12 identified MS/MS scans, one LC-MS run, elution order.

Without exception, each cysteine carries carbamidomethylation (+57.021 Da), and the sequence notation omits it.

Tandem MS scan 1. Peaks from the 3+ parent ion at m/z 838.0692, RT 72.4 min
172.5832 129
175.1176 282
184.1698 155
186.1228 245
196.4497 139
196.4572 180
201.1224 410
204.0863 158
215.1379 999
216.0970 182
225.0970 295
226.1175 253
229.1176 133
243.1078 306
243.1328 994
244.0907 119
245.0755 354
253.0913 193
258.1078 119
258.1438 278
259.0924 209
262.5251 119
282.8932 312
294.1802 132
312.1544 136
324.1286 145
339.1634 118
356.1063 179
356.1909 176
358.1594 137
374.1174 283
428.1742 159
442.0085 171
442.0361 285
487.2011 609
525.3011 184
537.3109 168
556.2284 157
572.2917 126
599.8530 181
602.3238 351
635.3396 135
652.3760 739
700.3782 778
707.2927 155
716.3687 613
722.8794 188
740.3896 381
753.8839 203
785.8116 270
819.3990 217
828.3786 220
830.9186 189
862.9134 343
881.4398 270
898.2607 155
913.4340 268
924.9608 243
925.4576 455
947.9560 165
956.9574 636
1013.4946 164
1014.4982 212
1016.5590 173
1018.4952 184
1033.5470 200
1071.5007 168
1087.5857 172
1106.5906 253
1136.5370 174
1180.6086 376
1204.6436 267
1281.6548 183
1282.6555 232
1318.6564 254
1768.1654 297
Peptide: LEEDISTSM(ox)TNSTATSKPPVTMR
Posterior probability: 85%
Mods: oxidation on M9
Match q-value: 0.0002
Taxon: Sparus aurata
Labelled peaks:
y1	175.1176
a2	215.1379
b2	243.1328
int. PPV	294.1802
int. EED-H2O	356.1063
int. EDI	358.1594
int. EED	374.1174
b4	487.2011
y6	700.3782
y15++	819.3990
y16-CH4SO++	830.9186
y16++	862.9134
y17-CH4SO++	881.4398
y17++	913.4340
y18-CH4SO++	924.9608
y18-CH4SO++ 13C	925.4576
y18-H2O++	947.9560
y18++	956.9574
y19++	1013.4946
y9	1016.5590
y10	1087.5857

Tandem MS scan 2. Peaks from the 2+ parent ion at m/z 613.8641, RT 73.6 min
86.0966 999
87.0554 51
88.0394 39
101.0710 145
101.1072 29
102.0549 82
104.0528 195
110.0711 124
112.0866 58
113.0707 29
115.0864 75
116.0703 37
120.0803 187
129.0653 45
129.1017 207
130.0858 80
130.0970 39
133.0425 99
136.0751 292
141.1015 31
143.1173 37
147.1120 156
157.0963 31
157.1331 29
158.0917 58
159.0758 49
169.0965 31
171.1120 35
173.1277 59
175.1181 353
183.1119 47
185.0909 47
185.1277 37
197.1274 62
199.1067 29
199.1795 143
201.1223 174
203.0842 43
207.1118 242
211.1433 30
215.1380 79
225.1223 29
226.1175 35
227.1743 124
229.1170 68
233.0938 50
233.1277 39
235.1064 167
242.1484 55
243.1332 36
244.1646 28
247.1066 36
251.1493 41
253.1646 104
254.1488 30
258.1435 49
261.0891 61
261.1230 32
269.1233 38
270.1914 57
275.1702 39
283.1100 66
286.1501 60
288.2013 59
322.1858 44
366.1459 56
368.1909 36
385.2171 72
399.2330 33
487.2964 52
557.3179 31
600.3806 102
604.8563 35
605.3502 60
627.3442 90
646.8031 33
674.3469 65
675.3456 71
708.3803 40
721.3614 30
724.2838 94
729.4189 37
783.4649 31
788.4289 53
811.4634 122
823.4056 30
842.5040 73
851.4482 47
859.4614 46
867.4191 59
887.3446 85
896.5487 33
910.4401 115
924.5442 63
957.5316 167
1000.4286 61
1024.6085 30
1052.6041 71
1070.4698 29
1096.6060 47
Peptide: IRDLELALQR
Posterior probability: 99%
Mods: none
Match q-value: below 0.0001
Taxon: Sparus aurata
Labelled peaks:
immonium L/I	86.0966
immonium D	88.0394
immonium Q	101.0710
immonium E	102.0549
immonium R-NH3	112.0866
y1-NH3	158.0917
y1	175.1181
b2-NH3	253.1646
b2	270.1914
y2-NH3	286.1501
b3-NH3	368.1909
b3	385.2171
y3-NH3	399.2330
y4	487.2964
y9++	557.3179
y5	600.3806
parent-H2O++	604.8563
parent-NH3++	605.3502
b5	627.3442
y6	729.4189
a7	783.4649
b7	811.4634
y7	842.5040
a8	896.5487
b8	924.5442
y8	957.5316
a9	1024.6085
b9	1052.6041
y9-NH3	1096.6060

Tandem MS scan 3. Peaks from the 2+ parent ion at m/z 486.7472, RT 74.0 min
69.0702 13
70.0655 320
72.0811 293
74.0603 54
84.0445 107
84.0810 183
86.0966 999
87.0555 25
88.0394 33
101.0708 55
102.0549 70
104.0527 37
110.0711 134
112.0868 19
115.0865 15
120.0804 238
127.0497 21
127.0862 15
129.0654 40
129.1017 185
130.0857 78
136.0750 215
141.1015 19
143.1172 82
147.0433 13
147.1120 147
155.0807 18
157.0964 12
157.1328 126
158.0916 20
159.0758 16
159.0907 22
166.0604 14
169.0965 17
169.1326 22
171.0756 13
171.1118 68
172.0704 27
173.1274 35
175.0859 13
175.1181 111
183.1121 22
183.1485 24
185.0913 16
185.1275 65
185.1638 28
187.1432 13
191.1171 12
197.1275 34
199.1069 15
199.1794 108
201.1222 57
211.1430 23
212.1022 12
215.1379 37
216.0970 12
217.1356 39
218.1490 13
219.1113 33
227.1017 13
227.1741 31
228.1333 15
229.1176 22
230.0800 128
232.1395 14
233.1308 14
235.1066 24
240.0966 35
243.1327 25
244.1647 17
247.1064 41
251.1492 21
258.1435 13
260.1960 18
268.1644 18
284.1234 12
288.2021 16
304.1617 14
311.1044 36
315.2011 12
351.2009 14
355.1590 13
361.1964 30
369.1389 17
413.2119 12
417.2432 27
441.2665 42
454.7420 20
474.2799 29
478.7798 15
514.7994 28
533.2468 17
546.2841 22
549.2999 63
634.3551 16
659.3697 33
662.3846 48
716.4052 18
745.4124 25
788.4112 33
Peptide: YM(ox)LPTGFK
Posterior probability: 98%
Mods: oxidation on M2
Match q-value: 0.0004
Taxon: Sparus aurata
Labelled peaks:
immonium P	70.0655
immonium T	74.0603
immonium K-NH3	84.0810
immonium L/I	86.0966
immonium M	104.0527
immonium F	120.0804
y1-H2O	129.1017
y1-NH3	130.0857
immonium Y	136.0750
y1	147.1120
b2-CH4SO	247.1064
b2	311.1044
y3	351.2009
parent-CH4SO++	454.7420
y5	549.2999
y6	662.3846

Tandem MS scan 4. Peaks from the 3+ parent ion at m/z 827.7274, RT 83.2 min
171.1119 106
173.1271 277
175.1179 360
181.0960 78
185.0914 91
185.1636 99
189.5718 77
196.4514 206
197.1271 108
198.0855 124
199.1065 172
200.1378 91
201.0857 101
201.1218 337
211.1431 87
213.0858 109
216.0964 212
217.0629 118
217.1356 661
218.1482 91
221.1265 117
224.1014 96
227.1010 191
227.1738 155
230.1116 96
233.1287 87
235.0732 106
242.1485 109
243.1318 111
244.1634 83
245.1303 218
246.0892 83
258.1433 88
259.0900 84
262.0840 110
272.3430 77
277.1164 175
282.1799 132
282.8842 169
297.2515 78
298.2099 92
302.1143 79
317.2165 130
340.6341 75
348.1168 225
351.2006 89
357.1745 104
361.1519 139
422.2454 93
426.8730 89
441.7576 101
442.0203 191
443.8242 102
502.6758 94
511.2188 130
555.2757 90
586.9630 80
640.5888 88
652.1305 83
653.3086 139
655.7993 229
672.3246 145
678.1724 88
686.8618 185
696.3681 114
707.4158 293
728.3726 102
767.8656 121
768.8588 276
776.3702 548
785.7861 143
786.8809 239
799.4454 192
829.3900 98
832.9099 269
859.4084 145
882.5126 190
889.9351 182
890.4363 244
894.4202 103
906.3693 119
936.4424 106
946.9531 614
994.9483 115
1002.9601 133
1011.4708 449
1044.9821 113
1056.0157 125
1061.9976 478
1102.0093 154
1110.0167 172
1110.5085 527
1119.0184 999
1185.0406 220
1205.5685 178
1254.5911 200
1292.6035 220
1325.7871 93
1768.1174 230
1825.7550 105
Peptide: LMNTENNLLQTREEEGGTFER
Posterior probability: 90%
Mods: none
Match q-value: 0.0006
Taxon: Sparus aurata
Labelled peaks:
y1	175.1179
int. GGT-H2O	198.0855
int. GGT	216.0964
a2	217.1356
b2	245.1303
y11++	655.7993
y13++	776.3702
y14++	832.9099
y15++	889.9351
y15++ 13C	890.4363
y16++	946.9531
y17-NH3++	1002.9601
y17++	1011.4708
y18++	1061.9976
y19-H2O++	1110.0167
y19-NH3++	1110.5085
y19++	1119.0184

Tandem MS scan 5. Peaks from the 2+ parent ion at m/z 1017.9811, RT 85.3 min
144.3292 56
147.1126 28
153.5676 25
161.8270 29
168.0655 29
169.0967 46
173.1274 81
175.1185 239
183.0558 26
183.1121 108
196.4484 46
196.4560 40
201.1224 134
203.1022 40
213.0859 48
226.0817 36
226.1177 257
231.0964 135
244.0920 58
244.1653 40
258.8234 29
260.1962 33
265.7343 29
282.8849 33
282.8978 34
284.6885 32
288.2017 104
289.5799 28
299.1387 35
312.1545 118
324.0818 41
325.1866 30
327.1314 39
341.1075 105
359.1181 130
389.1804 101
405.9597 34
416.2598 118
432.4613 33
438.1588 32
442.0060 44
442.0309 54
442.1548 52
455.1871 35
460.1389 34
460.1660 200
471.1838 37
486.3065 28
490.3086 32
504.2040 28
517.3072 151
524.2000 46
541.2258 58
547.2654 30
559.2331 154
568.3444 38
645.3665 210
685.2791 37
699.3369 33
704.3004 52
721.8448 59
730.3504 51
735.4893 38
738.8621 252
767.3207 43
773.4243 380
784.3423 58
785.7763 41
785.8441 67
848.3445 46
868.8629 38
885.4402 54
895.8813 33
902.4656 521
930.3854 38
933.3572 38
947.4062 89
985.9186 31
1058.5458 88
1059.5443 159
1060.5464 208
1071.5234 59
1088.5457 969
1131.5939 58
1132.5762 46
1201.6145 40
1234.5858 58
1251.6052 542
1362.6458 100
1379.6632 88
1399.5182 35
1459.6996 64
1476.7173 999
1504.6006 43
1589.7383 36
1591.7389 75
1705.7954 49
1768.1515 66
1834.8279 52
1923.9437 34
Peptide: VTENDPQYWEQQTQIR
Posterior probability: 99%
Mods: none
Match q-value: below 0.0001
Taxon: Sparus aurata
Labelled peaks:
a2	173.1274
y1	175.1185
b2-H2O	183.1121
b2	201.1224
int. TE-CO	203.1022
int. DP	213.0859
int. EN-H2O	226.0817
int. PQ	226.1177
int. TE	231.0964
int. EN	244.0920
y2	288.2017
b3-H2O	312.1545
int. NDP	327.1314
int. END-H2O	341.1075
int. END	359.1181
int. PQY	389.1804
y3	416.2598
int. NDPQ	455.1871
int. TEND	460.1660
int. DPQY	504.2040
y4	517.3072
b5-H2O	541.2258
b5	559.2331
y5	645.3665
int. PQYWE	704.3004
y11-NH3++	730.3504
y11++	738.8621
b7-NH3	767.3207
y6	773.4243
b7	784.3423
y7-NH3	885.4402
y7	902.4656
b8-NH3	930.3854
b8	947.4062
y8-NH3	1071.5234
y8	1088.5457
y9-NH3	1234.5858
y9	1251.6052
y10-NH3	1362.6458
y10	1379.6632
y11-NH3	1459.6996
y11	1476.7173
y12	1591.7389
y13	1705.7954
y14	1834.8279

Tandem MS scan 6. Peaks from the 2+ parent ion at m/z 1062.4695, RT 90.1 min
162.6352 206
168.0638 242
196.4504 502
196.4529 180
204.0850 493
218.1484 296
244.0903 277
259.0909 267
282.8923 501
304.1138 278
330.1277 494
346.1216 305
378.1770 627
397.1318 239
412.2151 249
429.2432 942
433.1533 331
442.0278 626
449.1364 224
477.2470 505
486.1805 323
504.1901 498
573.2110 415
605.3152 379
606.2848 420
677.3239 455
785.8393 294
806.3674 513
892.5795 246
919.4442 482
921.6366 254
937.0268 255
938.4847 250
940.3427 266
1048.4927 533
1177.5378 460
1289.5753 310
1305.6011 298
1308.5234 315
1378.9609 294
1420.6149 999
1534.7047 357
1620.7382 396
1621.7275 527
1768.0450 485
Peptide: SSEEASIDQEEIEAEVCAK
Posterior probability: 99%
Mods: only the fixed ones
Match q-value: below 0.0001
Taxon: Sparus aurata
Labelled peaks:
y2	218.1484
int. DQ	244.0903
int. EE	259.0909
b3	304.1138
int. EEA	330.1277
int. SEE	346.1216
y3	378.1770
b4	433.1533
y4	477.2470
b5-H2O	486.1805
b5	504.1901
b6-H2O	573.2110
y5	606.2848
y6	677.3239
y7	806.3674
y8	919.4442
y9	1048.4927
y10	1177.5378
y11	1305.6011
y12	1420.6149
y14	1620.7382

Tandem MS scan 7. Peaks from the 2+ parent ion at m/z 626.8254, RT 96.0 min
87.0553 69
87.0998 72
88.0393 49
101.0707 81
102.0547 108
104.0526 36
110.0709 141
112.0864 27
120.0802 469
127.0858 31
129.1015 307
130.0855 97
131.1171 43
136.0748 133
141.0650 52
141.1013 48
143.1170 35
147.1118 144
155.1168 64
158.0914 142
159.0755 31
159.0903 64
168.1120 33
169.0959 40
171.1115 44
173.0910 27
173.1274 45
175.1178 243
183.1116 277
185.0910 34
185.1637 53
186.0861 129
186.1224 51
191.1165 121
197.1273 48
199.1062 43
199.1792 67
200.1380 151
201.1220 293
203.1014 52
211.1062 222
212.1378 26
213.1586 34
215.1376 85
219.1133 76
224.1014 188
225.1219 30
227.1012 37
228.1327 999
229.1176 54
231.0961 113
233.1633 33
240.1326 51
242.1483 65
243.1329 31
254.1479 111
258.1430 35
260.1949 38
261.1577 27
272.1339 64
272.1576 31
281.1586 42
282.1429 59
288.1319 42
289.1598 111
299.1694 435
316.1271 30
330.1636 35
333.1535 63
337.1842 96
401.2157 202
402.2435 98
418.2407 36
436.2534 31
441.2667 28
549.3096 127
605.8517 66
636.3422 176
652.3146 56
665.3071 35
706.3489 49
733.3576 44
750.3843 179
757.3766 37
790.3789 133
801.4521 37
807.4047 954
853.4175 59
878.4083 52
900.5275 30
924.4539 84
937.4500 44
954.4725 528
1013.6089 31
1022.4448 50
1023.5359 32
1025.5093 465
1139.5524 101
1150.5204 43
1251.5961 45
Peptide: LNAFGNSFLNR
Posterior probability: 99%
Mods: none
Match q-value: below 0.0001
Taxon: Sparus aurata
Labelled peaks:
immonium N	87.0553
immonium R-NH3	112.0864
immonium F	120.0802
y1-NH3	158.0914
y1	175.1178
int. NA	186.0861
int. AF-CO	191.1165
a2	200.1380
b2-NH3	211.1062
int. AF	219.1133
b2	228.1327
int. FL-CO	233.1633
int. FL	261.1577
y2-NH3	272.1339
b3-H2O	281.1586
b3-NH3	282.1429
y2	289.1598
b3	299.1694
int. NAF	333.1535
y3	402.2435
y4	549.3096
y5	636.3422
y6-NH3	733.3576
y6	750.3843
y7-NH3	790.3789
y7	807.4047
y8-NH3	937.4500
y8	954.4725
y9	1025.5093
y10	1139.5524

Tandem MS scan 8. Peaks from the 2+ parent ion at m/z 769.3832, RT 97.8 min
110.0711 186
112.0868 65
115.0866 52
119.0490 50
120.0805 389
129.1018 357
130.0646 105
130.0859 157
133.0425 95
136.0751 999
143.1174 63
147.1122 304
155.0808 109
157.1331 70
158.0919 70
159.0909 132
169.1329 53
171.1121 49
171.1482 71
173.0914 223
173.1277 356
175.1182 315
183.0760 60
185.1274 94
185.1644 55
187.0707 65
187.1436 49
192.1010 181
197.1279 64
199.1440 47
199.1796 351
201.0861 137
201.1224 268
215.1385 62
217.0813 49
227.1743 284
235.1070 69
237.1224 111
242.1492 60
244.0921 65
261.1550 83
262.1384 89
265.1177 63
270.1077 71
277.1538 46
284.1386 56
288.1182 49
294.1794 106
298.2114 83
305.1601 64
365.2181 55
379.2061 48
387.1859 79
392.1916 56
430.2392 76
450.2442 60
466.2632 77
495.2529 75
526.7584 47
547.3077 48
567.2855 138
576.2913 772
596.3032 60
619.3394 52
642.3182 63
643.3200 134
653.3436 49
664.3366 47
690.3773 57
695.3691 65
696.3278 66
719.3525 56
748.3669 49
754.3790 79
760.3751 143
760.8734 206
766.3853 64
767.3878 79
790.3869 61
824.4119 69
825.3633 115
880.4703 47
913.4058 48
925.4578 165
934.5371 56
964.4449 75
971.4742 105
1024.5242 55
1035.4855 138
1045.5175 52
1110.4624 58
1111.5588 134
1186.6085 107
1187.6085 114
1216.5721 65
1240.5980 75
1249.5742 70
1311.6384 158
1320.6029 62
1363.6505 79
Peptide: SLADVAREEASSFR
Posterior probability: 99%
Mods: none
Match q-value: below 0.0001
Taxon: Sparus aurata
Labelled peaks:
immonium R-NH3	112.0868
immonium F	120.0805
y1-NH3	158.0919
a2	173.1277
y1	175.1182
b2	201.1224
int. EAS-H2O	270.1077
int. EAS	288.1182
y2-NH3	305.1601
b4	387.1859
y3-NH3	392.1916
y9++	526.7584
y5	567.2855
y10++	576.2913
y6	696.3278
parent-H2O++	760.3751
parent-NH3++	760.8734
y7	825.3633
y8-NH3	964.4449
b9	971.4742
y9-NH3	1035.4855
b12	1216.5721
y11-NH3	1249.5742
y12-NH3	1320.6029
b13	1363.6505
Looks chimeric with: LLAESVTEVTSFNK (2+), giving y1 147.1122, b2 227.1743, y2 261.1550, b3 298.2114, y4 495.2529, y5 596.3032, y6 695.3691, y7 824.4119, y8 925.4578, y9 1024.5242, y10 1111.5588, y11 1240.5980, y12 1311.6384

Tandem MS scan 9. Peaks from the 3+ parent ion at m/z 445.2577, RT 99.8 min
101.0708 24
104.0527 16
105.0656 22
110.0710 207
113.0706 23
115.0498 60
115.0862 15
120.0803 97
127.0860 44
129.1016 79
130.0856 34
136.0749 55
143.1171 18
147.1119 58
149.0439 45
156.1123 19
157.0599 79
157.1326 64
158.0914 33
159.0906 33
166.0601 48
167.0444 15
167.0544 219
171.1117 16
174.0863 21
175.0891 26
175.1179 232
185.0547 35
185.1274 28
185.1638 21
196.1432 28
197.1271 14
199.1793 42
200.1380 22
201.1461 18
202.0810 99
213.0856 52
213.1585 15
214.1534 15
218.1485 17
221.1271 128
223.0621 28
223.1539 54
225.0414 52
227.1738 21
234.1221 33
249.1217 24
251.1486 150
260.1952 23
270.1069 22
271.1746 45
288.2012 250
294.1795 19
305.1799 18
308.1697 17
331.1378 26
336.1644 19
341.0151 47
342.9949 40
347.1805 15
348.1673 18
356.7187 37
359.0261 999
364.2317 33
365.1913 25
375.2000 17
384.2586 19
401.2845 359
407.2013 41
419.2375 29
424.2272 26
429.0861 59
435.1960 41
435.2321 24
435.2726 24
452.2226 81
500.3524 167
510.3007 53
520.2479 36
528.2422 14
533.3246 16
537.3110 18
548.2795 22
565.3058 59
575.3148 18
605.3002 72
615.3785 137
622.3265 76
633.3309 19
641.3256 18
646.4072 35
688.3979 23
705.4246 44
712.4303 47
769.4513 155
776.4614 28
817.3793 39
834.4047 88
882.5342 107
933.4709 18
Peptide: SNIHLGPDVLLR
Posterior probability: 99%
Mods: none
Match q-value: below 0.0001
Taxon: Sparus aurata
Labelled peaks:
immonium H	110.0710
int. LG-CO	143.1171
y1-NH3	158.0914
int. LG	171.1117
a2	174.0863
y1	175.1179
b2-NH3	185.0547
int. VL-CO	185.1638
int. LL-CO	199.1793
y3++	201.1461
b2	202.0810
int. PD	213.0856
int. VL	213.1585
int. IH-CO	223.1539
int. LL	227.1738
int. IH	251.1486
int. GPD	270.1069
y2-NH3	271.1746
y2	288.2012
int. HLG	308.1697
y6++	356.7187
int. IHL	364.2317
int. NIH	365.1913
y3-NH3	384.2586
y3	401.2845
a4	424.2272
b4-NH3	435.1960
b4	452.2226
y4	500.3524
y9++	510.3007
a5	537.3110
b5-NH3	548.2795
b5	565.3058
b6-NH3	605.3002
y5	615.3785
b6	622.3265
y6	712.4303
y7	769.4513
b8-NH3	817.3793
b8	834.4047
y8	882.5342
b9	933.4709

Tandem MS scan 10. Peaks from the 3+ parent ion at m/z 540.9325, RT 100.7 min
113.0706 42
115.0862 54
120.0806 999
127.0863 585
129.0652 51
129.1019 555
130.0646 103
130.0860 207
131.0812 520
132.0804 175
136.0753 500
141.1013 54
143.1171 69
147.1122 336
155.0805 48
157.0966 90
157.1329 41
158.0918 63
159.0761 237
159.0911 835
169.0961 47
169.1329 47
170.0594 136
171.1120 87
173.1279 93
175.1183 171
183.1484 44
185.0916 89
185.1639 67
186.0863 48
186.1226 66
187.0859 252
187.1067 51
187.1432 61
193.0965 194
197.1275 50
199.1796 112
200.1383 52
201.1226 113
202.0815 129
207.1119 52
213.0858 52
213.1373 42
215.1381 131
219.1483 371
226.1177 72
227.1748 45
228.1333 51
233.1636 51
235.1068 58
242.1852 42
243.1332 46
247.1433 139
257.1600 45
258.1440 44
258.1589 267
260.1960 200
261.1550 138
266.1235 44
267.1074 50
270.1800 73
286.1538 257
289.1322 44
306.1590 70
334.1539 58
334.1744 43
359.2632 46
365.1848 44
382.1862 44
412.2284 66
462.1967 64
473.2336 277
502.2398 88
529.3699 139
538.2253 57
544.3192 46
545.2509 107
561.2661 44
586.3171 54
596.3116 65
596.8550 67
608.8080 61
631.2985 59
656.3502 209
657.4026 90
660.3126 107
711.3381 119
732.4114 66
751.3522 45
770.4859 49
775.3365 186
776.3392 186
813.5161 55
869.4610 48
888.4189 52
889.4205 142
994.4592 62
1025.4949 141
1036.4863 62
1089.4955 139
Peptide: VWFVSNIDGTHM(ox)AK
Posterior probability: 98%
Mods: oxidation on M12
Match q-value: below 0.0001
Taxon: Sparus aurata
Labelled peaks:
immonium F	120.0806
y1-H2O	129.1019
y1-NH3	130.0860
y1	147.1122
immonium W	159.0911
y2-H2O	200.1383
y2-NH3	201.1226
a2	258.1589
b2	286.1538
int. FVS	334.1744
y3	365.1848
y4	502.2398
y10++	545.2509
y6-CH4SO	596.3116
y6	660.3126
y7-CH4SO	711.3381
y7	775.3365
y7 13C	776.3392
y8	888.4189
y10-CH4SO	1025.4949
y10	1089.4955
Looks chimeric with: SADGVHEINAVGLVLK (3+), giving b2 159.0761, y2 260.1960, y3 359.2632, y5 529.3699, y8 813.5161, b10 994.4592

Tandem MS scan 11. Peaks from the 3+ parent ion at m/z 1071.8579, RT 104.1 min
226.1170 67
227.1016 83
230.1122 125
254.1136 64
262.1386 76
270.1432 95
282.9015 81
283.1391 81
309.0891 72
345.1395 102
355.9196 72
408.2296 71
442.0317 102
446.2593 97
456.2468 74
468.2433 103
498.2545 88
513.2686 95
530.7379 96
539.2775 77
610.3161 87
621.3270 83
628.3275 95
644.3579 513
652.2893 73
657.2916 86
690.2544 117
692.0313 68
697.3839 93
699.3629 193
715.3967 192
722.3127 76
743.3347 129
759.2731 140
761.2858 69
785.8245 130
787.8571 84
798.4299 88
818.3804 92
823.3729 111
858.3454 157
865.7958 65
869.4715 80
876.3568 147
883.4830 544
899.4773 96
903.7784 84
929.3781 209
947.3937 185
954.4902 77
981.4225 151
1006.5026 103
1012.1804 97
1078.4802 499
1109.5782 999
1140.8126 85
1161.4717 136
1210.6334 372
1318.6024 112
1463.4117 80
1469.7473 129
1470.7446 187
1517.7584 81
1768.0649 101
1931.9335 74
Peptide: TQDSEESVAPTSVTAAAVTSATPEPAAPTALDK
Posterior probability: 90%
Mods: none
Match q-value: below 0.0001
Taxon: Sparus aurata
Labelled peaks:
int. PE	227.1016
b2	230.1122
y2	262.1386
int. APT	270.1432
b3	345.1395
y4	446.2593
y10-NH3++	498.2545
y6	644.3579
b6	690.2544
y7-H2O	697.3839
y7	715.3967
b7-H2O	759.2731
b8-H2O	858.3454
b8	876.3568
y9	883.4830
b9-H2O	929.3781
b9	947.3937
y11	1109.5782
y12	1210.6334
y15	1469.7473
y15 13C	1470.7446

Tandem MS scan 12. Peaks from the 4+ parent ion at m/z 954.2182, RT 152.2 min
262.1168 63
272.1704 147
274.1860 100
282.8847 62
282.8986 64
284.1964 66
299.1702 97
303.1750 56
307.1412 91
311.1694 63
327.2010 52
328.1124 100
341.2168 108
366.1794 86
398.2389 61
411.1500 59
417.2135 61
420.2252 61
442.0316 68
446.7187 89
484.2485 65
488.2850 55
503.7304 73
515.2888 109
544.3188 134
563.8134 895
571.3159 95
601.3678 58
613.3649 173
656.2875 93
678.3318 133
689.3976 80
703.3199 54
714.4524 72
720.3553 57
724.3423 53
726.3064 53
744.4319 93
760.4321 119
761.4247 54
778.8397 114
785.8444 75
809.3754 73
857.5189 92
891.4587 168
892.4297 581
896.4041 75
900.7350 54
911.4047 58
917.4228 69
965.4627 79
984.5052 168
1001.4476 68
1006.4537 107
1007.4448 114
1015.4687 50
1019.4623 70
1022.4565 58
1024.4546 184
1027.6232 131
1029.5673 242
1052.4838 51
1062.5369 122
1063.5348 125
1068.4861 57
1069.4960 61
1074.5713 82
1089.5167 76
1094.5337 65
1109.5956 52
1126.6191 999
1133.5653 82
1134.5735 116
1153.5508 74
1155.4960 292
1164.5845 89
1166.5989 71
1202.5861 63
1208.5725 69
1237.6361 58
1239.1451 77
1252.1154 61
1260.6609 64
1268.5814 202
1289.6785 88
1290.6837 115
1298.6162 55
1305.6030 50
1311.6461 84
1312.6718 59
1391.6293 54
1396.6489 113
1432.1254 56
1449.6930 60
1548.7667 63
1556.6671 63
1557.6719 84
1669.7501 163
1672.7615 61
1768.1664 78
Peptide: (ac)-AQWIHMSQMIQCLPDDTINSLYPPTAFPIEVR
Posterior probability: 90%
Mods: acetylation on the N-terminus
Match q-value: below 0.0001
Taxon: Sparus aurata
Labelled peaks:
y2	274.1860
int. PDD	328.1124
int. PTAF	417.2135
b8-H2O++	503.7304
y9++	515.2888
y10++	563.8134
y5	613.3649
int. PDDTIN	656.2875
b5	678.3318
y6	760.4321
b12++	778.8397
b6	809.3754
b7	896.4041
b8-H2O	1006.4537
b8-NH3	1007.4448
b8	1024.4546
y9	1029.5673
y10-NH3	1109.5956
y10	1126.6191
b9	1155.4960
b10	1268.5814
y11	1289.6785
y11 13C	1290.6837
b11	1396.6489
b12	1556.6671
b12 13C	1557.6719
b13	1669.7501

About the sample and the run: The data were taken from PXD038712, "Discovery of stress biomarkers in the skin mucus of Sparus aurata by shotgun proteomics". The sample under study is from Sparus aurata. The sample: material: skin mucus; treatment: hypoxia. The sample was digested using trypsin. The instrument used was Q Exactive.